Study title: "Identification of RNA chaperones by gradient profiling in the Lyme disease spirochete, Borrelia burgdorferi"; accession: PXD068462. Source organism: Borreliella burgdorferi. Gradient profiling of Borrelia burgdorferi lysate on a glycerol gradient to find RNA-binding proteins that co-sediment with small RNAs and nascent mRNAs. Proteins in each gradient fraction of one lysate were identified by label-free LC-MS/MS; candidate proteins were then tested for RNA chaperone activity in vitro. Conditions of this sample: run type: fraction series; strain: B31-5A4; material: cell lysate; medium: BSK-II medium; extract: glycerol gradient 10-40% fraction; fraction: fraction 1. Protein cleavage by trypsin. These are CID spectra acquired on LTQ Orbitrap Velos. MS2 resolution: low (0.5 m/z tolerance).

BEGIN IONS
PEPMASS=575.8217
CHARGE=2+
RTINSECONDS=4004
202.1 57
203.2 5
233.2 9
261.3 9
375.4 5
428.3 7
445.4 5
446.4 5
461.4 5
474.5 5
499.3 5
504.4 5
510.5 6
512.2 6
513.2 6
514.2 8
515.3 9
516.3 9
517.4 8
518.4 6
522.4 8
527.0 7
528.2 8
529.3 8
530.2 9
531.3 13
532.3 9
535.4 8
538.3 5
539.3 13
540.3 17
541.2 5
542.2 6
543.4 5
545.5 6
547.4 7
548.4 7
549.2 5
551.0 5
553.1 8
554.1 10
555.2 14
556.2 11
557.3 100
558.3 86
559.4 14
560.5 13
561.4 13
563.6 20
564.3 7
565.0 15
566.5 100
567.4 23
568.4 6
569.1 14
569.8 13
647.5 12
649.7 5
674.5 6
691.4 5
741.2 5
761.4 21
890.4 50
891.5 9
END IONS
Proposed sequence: LFESVEVLSK 90%
Modifications: none
Chemical formula: C53H87N11O17
Monoisotopic mass: 1149.6281 Da
Cleavages seen: 4 of 9
Peak identities: 233.2 -> a2+, 261.3 -> b2+, 428.3 -> y4-H2O+, 446.4 -> y4+, 566.5 -> parent-H2O++, 674.5 -> y6+, 761.4 -> y7+, 890.4 -> y8+, 891.5 -> y8+ iso1